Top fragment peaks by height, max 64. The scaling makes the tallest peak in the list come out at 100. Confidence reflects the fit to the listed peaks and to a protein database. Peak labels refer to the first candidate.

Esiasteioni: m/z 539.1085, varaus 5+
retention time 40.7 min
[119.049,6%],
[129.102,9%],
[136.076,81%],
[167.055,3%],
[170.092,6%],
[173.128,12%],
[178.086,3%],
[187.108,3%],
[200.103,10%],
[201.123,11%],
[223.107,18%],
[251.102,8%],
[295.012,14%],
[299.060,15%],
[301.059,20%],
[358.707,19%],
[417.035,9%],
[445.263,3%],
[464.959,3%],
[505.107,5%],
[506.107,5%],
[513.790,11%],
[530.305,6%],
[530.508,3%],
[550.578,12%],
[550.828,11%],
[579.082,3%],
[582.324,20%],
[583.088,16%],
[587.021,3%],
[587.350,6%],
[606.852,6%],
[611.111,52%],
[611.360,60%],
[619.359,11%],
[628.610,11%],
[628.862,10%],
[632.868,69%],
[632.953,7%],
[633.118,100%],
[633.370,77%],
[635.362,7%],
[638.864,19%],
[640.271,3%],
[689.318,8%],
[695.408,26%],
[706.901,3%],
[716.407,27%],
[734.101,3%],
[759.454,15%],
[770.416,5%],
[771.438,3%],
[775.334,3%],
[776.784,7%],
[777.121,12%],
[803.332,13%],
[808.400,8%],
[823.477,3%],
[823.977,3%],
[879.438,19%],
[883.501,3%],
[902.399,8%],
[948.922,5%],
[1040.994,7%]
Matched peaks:
136.076 Y immonium
223.107 a2
251.102 b2
445.263 y7^2
513.790 y8^2
582.324 y9^2
587.021 y14^3
638.864 y10^2
695.408 y11^2
759.454 y12^2
776.784 y19^3
777.121 y19^3 isotope
823.477 y13^2
823.977 y13^2 isotope
Hits:
1) YSLEQRGVLQKLIHHRKETLSR (90%)
PTMs: none | Calculated mass: 2690.5093 Da | Cleavages seen: 10 of 21 | From protein: NCK-interacting protein with SH3 domain (NCKIPSD, Q9NZQ3) | Protein positions: 85-106 | Organism: Homo sapiens | Precursor neutral mass: 2690.506 Da | Stretches of unproven order: Y1-S2, E4-V8, R16-R22

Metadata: Species sampled: Homo sapiens. The protease here was trypsin. Method used for fragmentation: HCD.